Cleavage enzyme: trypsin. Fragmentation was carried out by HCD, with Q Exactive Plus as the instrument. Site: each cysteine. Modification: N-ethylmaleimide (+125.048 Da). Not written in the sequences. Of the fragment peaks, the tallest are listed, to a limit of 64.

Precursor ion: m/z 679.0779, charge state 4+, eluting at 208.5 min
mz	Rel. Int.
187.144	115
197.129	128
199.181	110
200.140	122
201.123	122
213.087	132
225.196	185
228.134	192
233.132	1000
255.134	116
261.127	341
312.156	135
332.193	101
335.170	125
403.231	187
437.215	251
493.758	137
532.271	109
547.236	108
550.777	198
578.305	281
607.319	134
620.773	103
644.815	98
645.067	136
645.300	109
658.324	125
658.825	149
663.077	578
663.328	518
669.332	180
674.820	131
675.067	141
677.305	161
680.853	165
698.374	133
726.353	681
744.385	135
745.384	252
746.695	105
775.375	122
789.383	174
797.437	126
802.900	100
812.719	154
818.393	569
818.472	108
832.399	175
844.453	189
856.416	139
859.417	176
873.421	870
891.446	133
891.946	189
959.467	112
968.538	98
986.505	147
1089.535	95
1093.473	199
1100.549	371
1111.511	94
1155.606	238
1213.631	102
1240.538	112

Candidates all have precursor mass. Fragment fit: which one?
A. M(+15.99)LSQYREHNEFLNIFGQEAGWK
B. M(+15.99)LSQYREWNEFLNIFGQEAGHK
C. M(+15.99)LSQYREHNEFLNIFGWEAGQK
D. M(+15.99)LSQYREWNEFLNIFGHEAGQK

M(+15.99)LSQYREWNEFLNIFGHEAGQK, labeled D.

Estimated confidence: 0.99
Peak annotations: 332.193 y3, 403.231 y4, 532.271 y5, 669.332 y6, 335.170 y6²⁺, 726.353 y7, 873.421 y8, 437.215 y8²⁺, 986.505 y9, 493.758 y9²⁺, 1100.549 y10, 550.777 y10²⁺, 1213.631 y11, 607.319 y11²⁺, 680.853 y12²⁺, 746.695 y18³⁺, 789.383 y19³⁺, 818.393 y20³⁺, 261.127 b2, 677.305 b10²⁺, 197.129 b2-CH4SO, 1093.473 b8-NH3, 233.132 a2, 663.077 precursor-CH4SO⁴⁺, 674.820 precursor-NH3⁴⁺, 200.140 int(LN-CO), 201.123 int(LS), 228.134 int(LN), 663.328 precursor-CH4SO⁴⁺ iso1, 675.067 precursor-NH3⁴⁺ iso1